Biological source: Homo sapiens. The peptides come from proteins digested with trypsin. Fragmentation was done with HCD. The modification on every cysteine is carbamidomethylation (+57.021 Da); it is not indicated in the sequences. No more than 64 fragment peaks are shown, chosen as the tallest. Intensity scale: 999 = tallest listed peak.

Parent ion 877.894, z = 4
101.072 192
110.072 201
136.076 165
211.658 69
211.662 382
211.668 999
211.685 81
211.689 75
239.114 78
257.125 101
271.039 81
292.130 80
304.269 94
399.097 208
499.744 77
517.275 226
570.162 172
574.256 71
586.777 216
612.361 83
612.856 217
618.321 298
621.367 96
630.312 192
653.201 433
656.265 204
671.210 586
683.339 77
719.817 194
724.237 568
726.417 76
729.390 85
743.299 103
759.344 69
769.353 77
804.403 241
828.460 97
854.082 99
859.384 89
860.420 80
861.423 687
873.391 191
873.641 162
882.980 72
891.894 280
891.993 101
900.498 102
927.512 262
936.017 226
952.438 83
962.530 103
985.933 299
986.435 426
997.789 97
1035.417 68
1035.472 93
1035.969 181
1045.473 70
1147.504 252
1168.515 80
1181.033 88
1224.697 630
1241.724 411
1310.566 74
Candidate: SGETSGHSGSFLYQVSTHEQSESSHGWTGPSTR picked at isotope +1, probability 90%
Molecular formula: C147H215N45O56; Monoisotopic mass: 3506.5359 Da; Intensity explained: 41%; Bonds covered: 13 of 32; From protein: Filaggrin (FLG, P20930)
Matched peaks: 101.07 is Imm-Q; 110.07 is Imm-H; 136.08 is Imm-Y; 292.13 is internal GSF; 499.74 is y9++; 517.28 is y5; 574.26 is b12++; 586.78 is y11++; 618.32 is y6; 656.27 is b7; 719.82 is b14++; 743.30 is b8; 769.35 is b15++; 804.40 is y7; 861.42 is y8; 873.39 is prec-NH3++++; 873.64 is prec-NH3++++ iso1; 891.89 is y16++; 985.93 is y18++; 986.44 is y18++ iso1; 1035.47 is y19++; 1035.97 is y19++ iso1; 1147.50 is b12; 1168.52 is b22++; 1181.03 is y21++; 1310.57 is b13